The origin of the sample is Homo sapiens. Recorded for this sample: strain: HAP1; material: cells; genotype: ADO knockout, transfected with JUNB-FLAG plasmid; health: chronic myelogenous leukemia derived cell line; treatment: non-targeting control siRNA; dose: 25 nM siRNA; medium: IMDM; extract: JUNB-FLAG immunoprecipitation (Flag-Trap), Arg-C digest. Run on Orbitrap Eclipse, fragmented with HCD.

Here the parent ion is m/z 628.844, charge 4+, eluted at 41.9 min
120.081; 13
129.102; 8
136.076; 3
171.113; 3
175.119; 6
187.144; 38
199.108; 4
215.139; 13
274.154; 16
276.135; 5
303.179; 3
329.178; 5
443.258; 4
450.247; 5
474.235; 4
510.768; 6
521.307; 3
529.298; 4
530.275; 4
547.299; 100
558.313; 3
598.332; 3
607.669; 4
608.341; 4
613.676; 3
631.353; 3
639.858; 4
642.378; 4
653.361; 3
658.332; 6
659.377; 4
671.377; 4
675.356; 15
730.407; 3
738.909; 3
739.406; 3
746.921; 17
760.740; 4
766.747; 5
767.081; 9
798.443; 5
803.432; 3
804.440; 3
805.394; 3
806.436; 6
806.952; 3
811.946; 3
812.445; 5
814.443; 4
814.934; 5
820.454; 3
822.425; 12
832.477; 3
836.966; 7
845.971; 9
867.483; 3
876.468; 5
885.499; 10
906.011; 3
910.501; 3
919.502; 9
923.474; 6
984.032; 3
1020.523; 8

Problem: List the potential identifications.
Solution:
* TLEGKLKDPEKGPVPTFQPFQR (99%)

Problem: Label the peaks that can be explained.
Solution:
* 547.299 = y4
* 187.144 = a2
* 746.921 = b14++
* 274.154 = y4++
* 675.356 = y5
* 120.081 = F immonium
* 215.139 = b2
* 822.425 = y6
* 885.499 = b8
* 767.081 = y20+++ 13C
* 845.971 = b16++
* 919.502 = b17++
* 1020.523 = y8
* 836.966 = b16-H2O++
* 658.332 = y5-NH3
* 510.768 = y8++
* 923.474 = y7
* 175.119 = y1
* 766.747 = y20+++
* 450.247 = y3
* 276.135 = FQ internal
* 530.275 = y4-NH3
* 642.378 = b6
* 639.858 = b12-H2O++
* 474.235 = PTFQ internal
* 608.341 = PEKGPV internal
* 199.108 = PT internal
* 443.258 = b8++
* 529.298 = b5
* 984.032 = y17-NH3++
* 804.440 = y21+++
* 303.179 = y2
* 171.113 = PT-CO internal
* 910.501 = b17-H2O++
* 805.394 = y6-NH3

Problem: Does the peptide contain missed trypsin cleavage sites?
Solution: Uncut after K5, K7 and K11; total 3.

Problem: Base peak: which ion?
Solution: m/z 547.299, ion y4, the last 4 residues (PFQR), charge 1+.

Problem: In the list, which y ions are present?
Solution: y1, y2, y3, y4, y5, y6, y7, y8, y20 and y21.

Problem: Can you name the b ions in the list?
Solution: b2, b5, b6, b8, b14, b16 and b17.